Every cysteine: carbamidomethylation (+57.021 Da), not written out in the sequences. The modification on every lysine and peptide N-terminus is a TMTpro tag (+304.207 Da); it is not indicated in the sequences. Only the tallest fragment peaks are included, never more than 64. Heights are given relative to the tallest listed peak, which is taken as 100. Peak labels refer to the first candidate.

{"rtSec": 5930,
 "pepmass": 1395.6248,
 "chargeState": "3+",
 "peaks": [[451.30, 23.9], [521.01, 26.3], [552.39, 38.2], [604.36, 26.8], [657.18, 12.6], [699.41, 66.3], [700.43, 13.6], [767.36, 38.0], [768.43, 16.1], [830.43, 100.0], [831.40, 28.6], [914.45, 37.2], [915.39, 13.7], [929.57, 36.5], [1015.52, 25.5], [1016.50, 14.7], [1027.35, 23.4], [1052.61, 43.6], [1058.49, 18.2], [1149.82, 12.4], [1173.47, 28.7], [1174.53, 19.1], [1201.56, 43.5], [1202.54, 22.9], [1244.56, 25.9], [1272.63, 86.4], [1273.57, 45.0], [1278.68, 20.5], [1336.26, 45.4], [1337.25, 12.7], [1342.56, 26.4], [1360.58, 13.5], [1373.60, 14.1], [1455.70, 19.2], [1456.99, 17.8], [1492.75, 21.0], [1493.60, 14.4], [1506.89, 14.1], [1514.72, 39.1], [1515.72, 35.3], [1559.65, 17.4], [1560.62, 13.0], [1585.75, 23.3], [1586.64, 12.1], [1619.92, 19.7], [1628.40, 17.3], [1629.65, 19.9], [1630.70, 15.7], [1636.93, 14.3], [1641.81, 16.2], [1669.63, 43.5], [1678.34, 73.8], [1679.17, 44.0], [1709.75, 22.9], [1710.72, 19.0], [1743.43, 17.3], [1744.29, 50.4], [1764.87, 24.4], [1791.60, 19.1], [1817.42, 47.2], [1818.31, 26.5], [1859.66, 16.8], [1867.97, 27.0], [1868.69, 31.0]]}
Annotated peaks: 451.30 [y1 +K]; 552.39 [y2 +T]; 699.41 [y3 +F]; 830.43 [y4 +M]; 929.57 [y5 +V]; 1058.49 [y6 +E]; 1173.47 [y7 +D]; 1244.56 [y8 +A]; 1373.60 [y9 +E]; 1559.65 [y11 +GE]; 1278.68 [y19++]; 1336.26 [y20++ +D]; 1456.99 [y22++ +IE]; 1492.75 [y23++ +A]; 1585.75 [y25++ +GE]; 1709.75 [y27++ +FT]; 1791.60 [y28++ +Y]; 604.36 [b3 +SVL]; 767.36 [b4 +Y]; 914.45 [b5 +F]; 1015.52 [b6 +T]; 1201.56 [b8 +GE]; 1272.63 [b9 +A]; 1514.72 [b11 +IE]; 1629.65 [b12 +D]; 1342.56 [b21++]; 1506.89 [b24++ +EEA]; 1678.34 [b27++ +DEV]; 1817.42 [b29++ +MF]; 1867.97 [b30++ +T]; 700.43 [y3 M+1]; 768.43 [b4 M+1]; 831.40 [y4 M+1]; 915.39 [b5 M+1]; 1016.50 [b6 M+1]; 1174.53 [y7 M+1]; 1202.54 [b8 M+1]; 1273.57 [b9 M+1]; 1515.72 [b11 M+1]; 1560.62 [y11 M+1]; 1630.70 [b12 M+1]
Match: SVLYFTGEAIEDDDDDYDEEGEEADEVMFTK
ID confidence: 0.99
Other candidates: none
Modifications: only the fixed ones; Matched intensity: 71%; Bond coverage: 19 of 30; Order taken from the database: S1-L3, G7-E8, I10-E11, D13-E20

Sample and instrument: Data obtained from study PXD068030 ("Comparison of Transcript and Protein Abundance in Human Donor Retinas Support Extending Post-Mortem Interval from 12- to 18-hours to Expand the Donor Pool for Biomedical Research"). The biological material was derived from Homo sapiens. Conditions of this sample: material: retina (macular punch inferior to fovea); mixed in multiplex: post-mortem interval 12 h and 18 h, 7 donors; fraction: high pH fraction 21% acetonitrile. Protease: trypsin. Tandem mass spectra were obtained on Orbitrap Eclipse by means of CID fragmentation. Low-resolution MS/MS; allow 0.5 m/z on fragment masses.